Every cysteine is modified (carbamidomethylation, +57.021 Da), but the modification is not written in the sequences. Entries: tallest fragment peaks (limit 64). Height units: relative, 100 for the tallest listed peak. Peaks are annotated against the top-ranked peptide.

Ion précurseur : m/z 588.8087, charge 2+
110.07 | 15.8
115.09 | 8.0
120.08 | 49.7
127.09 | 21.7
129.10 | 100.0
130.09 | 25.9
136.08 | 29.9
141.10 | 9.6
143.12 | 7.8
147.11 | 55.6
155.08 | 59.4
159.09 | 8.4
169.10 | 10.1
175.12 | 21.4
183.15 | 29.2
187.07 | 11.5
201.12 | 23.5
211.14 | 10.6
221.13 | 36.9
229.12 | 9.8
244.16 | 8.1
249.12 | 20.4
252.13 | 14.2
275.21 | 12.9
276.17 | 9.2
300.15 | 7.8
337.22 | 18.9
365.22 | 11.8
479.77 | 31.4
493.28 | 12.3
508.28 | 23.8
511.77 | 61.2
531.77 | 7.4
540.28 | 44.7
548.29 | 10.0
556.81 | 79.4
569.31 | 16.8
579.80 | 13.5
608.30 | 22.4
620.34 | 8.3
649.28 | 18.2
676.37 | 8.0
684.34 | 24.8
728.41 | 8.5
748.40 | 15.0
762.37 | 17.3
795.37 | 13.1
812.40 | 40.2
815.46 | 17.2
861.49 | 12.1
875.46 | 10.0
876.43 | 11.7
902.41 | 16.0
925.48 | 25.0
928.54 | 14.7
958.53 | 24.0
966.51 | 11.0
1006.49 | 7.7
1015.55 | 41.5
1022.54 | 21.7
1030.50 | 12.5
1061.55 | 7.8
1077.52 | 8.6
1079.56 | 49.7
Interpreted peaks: 147.11 y1 +K; 275.21 y2 +K; 569.31 y4 +M(+15.99)F; 684.34 y5 +D; 812.40 y6 +Q; 925.48 y7 +L; 1022.54 y8 +P; 511.77 y8 2+; 1079.56 y9 +G; 540.28 y9 2+; 155.08 b2 +PG; 252.13 b3 +P; 365.22 b4 +L; 493.28 b5 +Q; 608.30 b6 +D; 902.41 b8 +M(+15.99)F; 1030.50 b9 +K; 129.10 y1-H2O; 130.09 y1-NH3; 620.34 y5-CH4SO; 748.40 y6-CH4SO; 795.37 y6-NH3; 958.53 y8-CH4SO; 479.77 y8-CH4SO 2+; 1015.55 y9-CH4SO; 1061.55 y9-H2O; 508.28 y9-CH4SO 2+; 531.77 y9-NH3 2+; 127.09 a2; 337.22 a4; 556.81 p-CH4SO 2+; 579.80 p-H2O 2+; 183.15 int. PL-CO; 211.14 int. PL; 276.17 int. FK; 120.08 imm(F)
Top candidate: PGPLQDM(+15.99)FKK
Probability correct: 0.99
Alternative assignments: none in contention
PTMs: oxidation on M7; Monoisotopic mass: 1175.6009 Da; Explained intensity: 73%; Backbone bonds with an ion: 8 of 9; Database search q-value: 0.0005; Observed mass: 1175.603 Da

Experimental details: Species listed for the study: Homo sapiens and Mus musculus. Conditions of this sample: strain: C57BL/6; material: cerebellum; genotype: wild type; extract: whole tissue lysate (8 M urea); method: Orbitrap Exploris 480. The proteins were cleaved with trypsin. Fragmentation technique: HCD.